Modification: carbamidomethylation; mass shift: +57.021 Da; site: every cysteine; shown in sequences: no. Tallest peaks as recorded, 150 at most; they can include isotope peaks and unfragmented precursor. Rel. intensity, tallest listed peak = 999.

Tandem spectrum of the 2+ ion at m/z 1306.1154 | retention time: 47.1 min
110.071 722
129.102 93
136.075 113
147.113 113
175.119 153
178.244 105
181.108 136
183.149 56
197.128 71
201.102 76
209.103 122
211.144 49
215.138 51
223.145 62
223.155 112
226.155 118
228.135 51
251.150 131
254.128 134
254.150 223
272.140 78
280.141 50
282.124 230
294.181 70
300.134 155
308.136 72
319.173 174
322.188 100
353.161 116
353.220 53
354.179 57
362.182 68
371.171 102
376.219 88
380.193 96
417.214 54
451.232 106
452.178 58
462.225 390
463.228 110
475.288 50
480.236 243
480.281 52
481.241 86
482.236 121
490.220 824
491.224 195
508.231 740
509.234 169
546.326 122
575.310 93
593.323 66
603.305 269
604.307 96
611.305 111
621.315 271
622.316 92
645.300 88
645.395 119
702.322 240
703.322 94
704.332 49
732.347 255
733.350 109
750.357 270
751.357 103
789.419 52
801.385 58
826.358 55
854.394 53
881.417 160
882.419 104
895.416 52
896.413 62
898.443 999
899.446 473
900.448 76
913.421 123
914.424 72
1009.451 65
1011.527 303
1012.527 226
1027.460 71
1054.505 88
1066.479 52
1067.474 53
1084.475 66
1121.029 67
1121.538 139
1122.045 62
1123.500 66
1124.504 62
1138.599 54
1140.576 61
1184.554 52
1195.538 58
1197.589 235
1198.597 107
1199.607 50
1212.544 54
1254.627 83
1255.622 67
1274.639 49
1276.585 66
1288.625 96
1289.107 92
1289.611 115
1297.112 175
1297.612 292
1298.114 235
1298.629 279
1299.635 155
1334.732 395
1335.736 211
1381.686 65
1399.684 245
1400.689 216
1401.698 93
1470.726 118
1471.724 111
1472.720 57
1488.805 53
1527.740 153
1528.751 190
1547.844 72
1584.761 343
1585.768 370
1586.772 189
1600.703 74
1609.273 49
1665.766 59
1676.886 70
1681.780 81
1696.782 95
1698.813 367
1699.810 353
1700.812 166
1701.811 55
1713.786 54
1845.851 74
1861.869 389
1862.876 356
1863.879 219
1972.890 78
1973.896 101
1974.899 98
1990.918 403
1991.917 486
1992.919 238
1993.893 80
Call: [Acetyl]-WAAHIEYNGGATTGELPVGYYGSR [fairly high]
Modified residues: acetylation on the N-terminus | Formula: C118H167N31O37 | Matched intensity: 79% | Bonds covered: 20 of 23 | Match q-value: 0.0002 | Observed mass: 2610.216 Da | Stretches of unproven order: W1-A2, G22-S23
Marked peaks: Imm-H 110.071, Imm-Y 136.075, y1 175.119, int(AH-CO) 181.108, int(LP-CO) 183.149, int(PV) 197.128, a1 201.102, int(AH) 209.103, int(LP) 211.144, int(HI-CO) 223.155, int(HI) 251.150, int(PVG) 254.150, a2 272.140, int(AAH) 280.141, b2-H2O 282.124, b2 300.134, y3 319.173, int(AHI) 322.188, b3-H2O 353.161, int(HIE-H2O) 362.182, b3 371.171, int(HIE) 380.193, int(PVGY) 417.214, int(AHIE) 451.232, a4 480.236, a4 iso1 481.241, y4 482.236, b4-H2O 490.220, b4-H2O iso1 491.224, b4 508.231, b4 iso1 509.234, a5 593.323, b5-H2O 603.305, b5-H2O iso1 604.307, b5 621.315, b5 iso1 622.316, y5 645.300, y6 702.322, y6 iso1 703.322, b6-H2O 732.347, b6-H2O iso1 733.350, b6 750.357, b6 iso1 751.357, y7 801.385, y8-NH3 881.417, y8-NH3 iso1 882.419, b7-H2O 895.416, y8 898.443, y8 iso1 899.446, y8 iso2 900.448, b7 913.421, b7 iso1 914.424, b8-H2O 1009.451, y9 1011.527, y9 iso1 1012.527, b8 1027.460, b9-H2O 1066.479, b9-H2O iso1 1067.474, b9 1084.475, y21 2+ 1121.029, y21 2+ iso1 1121.538, y21 2+ iso2 1122.045, b10-H2O 1123.500, b10-H2O iso1 1124.504, y10 1140.576, a11 1184.554, y11 1197.589, y11 iso1 1198.597, y11 iso2 1199.607, b11 1212.544, precursor-H2O 2+ 1297.112, precursor-H2O 2+ iso1 1297.612, precursor-H2O 2+ iso2 1298.114, y13-H2O 1381.686, y13 1399.684, y13 iso1 1400.689, y13 iso2 1401.698, y14 1470.726, y14 iso1 1471.724, y14 iso2 1472.720, y15 1527.740, y15 iso1 1528.751, y16 1584.761, y16 iso1 1585.768, y16 iso2 1586.772, b15 1600.703, y17-NH3 1681.780, y17 1698.813, y17 iso1 1699.810, y17 iso2 1700.812, y17 iso3 1701.811, b16 1713.786, y18 1861.869, y18 iso1 1862.876, y18 iso2 1863.879, y19-H2O 1972.890, y19-H2O iso1 1973.896, y19-H2O iso2 1974.899, y19 1990.918, y19 iso1 1991.917, y19 iso2 1992.919

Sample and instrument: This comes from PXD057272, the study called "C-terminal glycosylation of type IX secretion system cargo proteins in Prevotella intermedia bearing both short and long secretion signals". The biological material was derived from Prevotella intermedia ATCC 25611 = DSM 20706. Proteins were subjected to digestion with trypsin. Acquisition was done on Orbitrap Fusion Lumos.